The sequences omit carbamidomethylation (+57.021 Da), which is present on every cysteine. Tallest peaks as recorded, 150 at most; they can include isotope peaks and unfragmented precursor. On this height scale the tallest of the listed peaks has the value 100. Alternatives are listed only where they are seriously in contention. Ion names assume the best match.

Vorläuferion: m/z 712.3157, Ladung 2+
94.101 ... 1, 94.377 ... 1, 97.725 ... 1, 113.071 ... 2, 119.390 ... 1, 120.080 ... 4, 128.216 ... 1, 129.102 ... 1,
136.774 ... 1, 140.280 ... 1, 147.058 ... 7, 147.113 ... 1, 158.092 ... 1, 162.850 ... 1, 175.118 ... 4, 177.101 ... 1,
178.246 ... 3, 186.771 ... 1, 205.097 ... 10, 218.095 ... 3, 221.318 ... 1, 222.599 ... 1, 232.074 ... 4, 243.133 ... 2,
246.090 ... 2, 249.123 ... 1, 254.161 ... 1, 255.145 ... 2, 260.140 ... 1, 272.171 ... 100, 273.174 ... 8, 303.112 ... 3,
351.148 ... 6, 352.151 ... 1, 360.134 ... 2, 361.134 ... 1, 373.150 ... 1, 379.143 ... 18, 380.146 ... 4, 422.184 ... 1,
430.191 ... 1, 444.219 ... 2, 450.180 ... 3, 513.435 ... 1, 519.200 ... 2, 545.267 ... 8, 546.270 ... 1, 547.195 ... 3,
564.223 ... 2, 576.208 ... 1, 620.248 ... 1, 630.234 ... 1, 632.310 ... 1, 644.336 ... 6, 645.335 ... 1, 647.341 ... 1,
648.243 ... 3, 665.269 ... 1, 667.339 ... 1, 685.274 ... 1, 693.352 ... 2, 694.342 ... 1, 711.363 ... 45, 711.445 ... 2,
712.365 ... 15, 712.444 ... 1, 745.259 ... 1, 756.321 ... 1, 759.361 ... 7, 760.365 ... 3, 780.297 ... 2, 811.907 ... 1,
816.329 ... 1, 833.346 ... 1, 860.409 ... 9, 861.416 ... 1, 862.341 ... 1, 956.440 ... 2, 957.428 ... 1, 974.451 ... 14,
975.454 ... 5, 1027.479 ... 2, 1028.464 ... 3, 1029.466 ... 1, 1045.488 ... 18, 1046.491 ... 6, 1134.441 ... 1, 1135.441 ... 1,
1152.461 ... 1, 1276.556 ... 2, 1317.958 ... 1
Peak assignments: -
Peptide: no reliable match
Neutral mass: 1422.617 Da

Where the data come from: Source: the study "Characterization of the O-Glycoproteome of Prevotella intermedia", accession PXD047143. The sample derives from Prevotella intermedia ATCC 25611 = DSM 20706. Proteolytic enzyme: trypsin. Run on Orbitrap Fusion Lumos.